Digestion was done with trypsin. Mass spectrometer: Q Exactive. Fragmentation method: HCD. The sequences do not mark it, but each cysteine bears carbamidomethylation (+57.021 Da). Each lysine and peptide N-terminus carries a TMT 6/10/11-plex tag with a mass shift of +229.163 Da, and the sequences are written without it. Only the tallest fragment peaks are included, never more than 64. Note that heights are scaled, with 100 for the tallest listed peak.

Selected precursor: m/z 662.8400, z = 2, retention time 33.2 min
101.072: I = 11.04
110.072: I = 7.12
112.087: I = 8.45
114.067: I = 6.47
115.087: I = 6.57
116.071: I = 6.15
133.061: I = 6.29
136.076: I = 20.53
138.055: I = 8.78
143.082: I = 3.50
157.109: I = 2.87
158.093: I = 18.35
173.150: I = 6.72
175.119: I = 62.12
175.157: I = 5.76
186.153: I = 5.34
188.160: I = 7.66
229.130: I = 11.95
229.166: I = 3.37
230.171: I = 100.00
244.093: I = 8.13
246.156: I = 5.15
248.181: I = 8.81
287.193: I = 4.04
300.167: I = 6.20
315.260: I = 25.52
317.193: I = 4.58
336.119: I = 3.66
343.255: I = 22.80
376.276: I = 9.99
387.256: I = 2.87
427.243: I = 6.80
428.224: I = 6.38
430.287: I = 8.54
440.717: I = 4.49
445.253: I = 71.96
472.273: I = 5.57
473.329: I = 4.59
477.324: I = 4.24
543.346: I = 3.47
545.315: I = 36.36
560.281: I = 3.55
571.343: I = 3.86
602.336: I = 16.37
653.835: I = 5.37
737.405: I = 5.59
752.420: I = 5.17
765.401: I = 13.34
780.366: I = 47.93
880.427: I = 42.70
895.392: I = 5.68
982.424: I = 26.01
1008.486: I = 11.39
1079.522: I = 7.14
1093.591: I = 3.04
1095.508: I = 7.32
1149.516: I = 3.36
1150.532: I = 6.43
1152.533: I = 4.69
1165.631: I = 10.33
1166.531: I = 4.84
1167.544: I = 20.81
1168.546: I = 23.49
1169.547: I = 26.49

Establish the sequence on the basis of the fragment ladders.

The 2+ precursor at m/z 662.8400 corresponds to a neutral mass of 1323.665 Da.

The y-ion series, read from the C-terminus, with a start of 19.018 (water plus a proton):
y1 175.119: +156.101 = R
y2 246.156: +71.037 = A
y3 317.193: +71.037 = A
y4 445.253: +128.060 = Q
y5 560.281: +115.028 = D
y7 780.366: +220.085 = possibly G + Y (order not shown)
y8 895.392: +115.026 = D
y9 982.424: +87.032 = S
Whole peptide (MH+) minus the last y ion: 342.25 = L/I with the terminal +229.16

b series, reading in from the N-terminus, initial value a proton (1.007):
b1 343.255: +342.248 = L/I with the terminal +229.16
b2 430.287: +87.032 = S
b3 545.315: +115.028 = D
b4 602.336: +57.021 = G
b5 765.401: +163.065 = Y
b6 880.427: +115.026 = D
b7 1008.486: +128.059 = Q
b8 1079.522: +71.036 = A
Mass difference, last b ion to MH+ minus H2O: 227.14 = possibly A + R, or L/I + N, or Q + V (order not shown)

The match is ISDGYDQAAR (calculated mass 1323.662 Da). Note that the steps do not separate L from I.

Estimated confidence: firm, 99%
Peak annotations:
175.119: y1+ +R
246.156: y2+ +A
317.193: y3+ +A
445.253: y4+ +Q
560.281: y5+ +D
780.366: y7+ +GY
895.392: y8+ +D
982.424: y9+ +S
343.255: b1+ +I
430.287: b2+ +S
545.315: b3+ +D
602.336: b4+ +G
765.401: b5+ +Y
880.427: b6+ +D
1008.486: b7+ +Q
1079.522: b8+ +A
157.109: y1-H2O+
158.093: y1-NH3+
229.130: y2-NH3+
300.167: y3-NH3+
427.243: y4-H2O+
428.224: y4-NH3+
315.260: a1+
737.405: a5+
653.835: prec-H2O++
115.087: AA-CO internal
143.082: AA internal
244.093: DQ internal
336.119: DGY internal
101.072: imm(Q)
112.087: imm(R-NH3)
136.076: imm(Y)
230.171: intact tag